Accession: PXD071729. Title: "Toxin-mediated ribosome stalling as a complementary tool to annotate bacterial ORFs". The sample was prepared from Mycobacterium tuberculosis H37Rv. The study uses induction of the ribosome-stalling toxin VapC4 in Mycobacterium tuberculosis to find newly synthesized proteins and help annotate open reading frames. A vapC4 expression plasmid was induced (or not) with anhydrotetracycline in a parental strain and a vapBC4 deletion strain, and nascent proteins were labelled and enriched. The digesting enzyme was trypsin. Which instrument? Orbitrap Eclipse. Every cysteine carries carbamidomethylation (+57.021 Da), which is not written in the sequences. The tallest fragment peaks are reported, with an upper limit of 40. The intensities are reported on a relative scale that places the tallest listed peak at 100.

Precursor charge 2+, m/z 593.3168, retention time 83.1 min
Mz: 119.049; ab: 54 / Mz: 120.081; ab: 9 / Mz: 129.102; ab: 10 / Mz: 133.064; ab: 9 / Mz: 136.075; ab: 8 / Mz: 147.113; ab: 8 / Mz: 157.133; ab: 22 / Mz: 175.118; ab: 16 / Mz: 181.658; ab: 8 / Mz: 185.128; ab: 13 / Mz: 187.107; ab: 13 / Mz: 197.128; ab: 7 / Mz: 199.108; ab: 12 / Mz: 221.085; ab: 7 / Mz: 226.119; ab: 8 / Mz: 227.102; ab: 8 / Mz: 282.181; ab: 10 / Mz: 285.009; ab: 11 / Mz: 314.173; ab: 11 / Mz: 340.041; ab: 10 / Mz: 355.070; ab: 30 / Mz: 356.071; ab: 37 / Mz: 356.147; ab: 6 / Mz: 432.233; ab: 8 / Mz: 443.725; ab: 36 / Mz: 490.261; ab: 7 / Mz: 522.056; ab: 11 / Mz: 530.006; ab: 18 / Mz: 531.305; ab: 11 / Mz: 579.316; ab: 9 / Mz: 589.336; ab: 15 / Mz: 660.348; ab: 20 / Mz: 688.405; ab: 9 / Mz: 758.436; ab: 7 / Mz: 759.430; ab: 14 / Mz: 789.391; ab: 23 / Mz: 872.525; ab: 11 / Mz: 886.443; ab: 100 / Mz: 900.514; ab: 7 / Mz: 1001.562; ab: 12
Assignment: VSIPEEVAWR
How sure: confident, 99%
Modified residues: none
Molecular formula: C54H84N14O16
Error: +0.1 ppm
Explained intensity: 37%
Bonds covered: 7 of 9
Order not shown by the fragments: V1-S2, A8-W9
What each peak is: 175.118 is y1 | 432.233 is y3 | 531.305 is y4 | 660.348 is y5 | 789.391 is y6 | 886.443 is y7 | 443.725 is y7 2+ | 187.107 is b2 | 282.181 is b3-H2O | 356.147 is internal-PEE